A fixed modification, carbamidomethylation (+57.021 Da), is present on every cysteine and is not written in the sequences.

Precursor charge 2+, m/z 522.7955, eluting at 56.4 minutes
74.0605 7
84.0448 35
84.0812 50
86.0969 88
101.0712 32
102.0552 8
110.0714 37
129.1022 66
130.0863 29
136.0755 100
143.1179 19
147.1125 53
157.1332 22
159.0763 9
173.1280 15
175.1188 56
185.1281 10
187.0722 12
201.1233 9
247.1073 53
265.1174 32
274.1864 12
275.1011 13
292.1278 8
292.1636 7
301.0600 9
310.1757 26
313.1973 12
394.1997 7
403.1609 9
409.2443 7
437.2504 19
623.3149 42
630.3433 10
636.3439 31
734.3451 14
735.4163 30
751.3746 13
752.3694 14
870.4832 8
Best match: GVRPPEVYK (99%)
PTMs: none; Formula: C48H77N13O13; Precursor error: +0.1 ppm; Bond coverage: 4 of 8; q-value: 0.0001; Precursor neutral mass: 1043.576 Da; Order taken from the database: G1-R3, P4-E6
What each peak is: imm. Y = 136.08, a2 = 129.10, y1 = 147.11, imm. K-NH3 = 84.08, imm. E-H2O = 84.04, b6 = 636.34, b7 = 735.42, y1-NH3 = 130.09, y2 = 310.18, b3 = 313.20, imm. E = 102.06, y7-H2O = 870.48, y2-H2O = 292.16, y3 = 409.24

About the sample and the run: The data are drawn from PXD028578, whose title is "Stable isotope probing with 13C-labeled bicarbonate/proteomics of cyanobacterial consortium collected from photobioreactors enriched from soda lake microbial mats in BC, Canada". Sample details: organism: cyanobacterial consortium (Candidatus Phormidium alkaliphilum with heterotrophic bacteria); material: cell pellet; treatment: 13C-bicarbonate (2% 13C); setting: stirred photobioreactor, 16:8 h light:dark. For digestion, trypsin was used. These are HCD spectra acquired on Q Exactive.